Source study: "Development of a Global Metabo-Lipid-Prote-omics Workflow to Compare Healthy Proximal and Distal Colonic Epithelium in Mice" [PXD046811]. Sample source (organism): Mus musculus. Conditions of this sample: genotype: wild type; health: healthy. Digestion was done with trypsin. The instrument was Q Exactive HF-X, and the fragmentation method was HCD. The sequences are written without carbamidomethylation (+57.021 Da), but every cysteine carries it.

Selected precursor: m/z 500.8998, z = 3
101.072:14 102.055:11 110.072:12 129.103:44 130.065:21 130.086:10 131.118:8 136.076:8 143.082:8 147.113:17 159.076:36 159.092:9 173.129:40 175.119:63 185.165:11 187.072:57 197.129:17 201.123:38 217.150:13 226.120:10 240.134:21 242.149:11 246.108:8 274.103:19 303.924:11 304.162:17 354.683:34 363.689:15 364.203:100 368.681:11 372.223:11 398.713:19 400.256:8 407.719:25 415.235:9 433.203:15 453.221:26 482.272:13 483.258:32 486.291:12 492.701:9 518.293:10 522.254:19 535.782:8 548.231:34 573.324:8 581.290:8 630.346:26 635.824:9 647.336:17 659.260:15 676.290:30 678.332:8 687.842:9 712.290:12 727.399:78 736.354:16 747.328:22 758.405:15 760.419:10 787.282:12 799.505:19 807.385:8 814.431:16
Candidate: EQRGPWAQDEER 0.99
PTMs: none
Intensity explained: 23%
Source protein: Ladinin-1 (Lad1, P57016)
Protein positions: 147-158
Taxon: Mus musculus
Neutral mass: 1499.678 Da
Peak annotations:
mz,ion
101.072,imm. Q
102.055,a1
159.092,imm. W
175.119,y1
304.162,y2
368.681,b6-H2O 2+
433.203,y3
453.221,b4-H2O
548.231,y4
659.260,y5-NH3
676.290,y5
736.354,b6-H2O
747.328,y6
807.385,b7-H2O
Likely interfering peptide: DASPGSPLEK/2 at m/z 500.75, with y1 147.113, b2 187.072, b3 274.103, y4 486.291, y5 573.324, y6 630.346, y7 727.399, y8 814.431